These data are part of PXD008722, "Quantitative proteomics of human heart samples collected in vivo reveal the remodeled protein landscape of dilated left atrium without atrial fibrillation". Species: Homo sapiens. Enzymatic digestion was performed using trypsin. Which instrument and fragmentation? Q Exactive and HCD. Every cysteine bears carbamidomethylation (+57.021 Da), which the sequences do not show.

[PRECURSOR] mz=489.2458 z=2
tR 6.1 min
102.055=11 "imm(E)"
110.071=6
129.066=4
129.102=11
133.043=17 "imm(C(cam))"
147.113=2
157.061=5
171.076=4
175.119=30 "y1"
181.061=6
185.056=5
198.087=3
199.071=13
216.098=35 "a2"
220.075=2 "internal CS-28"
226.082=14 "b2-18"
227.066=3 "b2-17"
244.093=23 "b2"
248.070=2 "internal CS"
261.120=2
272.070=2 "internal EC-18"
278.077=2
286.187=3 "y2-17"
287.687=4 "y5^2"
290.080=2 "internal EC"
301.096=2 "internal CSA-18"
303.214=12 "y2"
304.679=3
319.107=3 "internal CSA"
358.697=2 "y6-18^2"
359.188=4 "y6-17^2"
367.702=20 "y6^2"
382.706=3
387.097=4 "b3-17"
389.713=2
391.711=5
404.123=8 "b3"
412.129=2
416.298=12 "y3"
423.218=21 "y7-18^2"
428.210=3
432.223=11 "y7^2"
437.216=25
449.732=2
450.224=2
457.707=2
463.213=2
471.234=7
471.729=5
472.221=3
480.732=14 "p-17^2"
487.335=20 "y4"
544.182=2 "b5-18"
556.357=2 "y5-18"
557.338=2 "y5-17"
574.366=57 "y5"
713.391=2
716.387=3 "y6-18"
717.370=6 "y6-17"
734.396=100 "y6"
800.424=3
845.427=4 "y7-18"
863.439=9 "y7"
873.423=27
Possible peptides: {"NECSAIKR": "99%"}
Modifications: only the fixed ones | Molecular formula: C38H68N14O14S | Calculated mass: 976.4760 Da | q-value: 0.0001 | Source protein: Histone-lysine N-methyltransferase SMYD1 (SMYD1, Q8NB12) | Neutral mass: 976.477 Da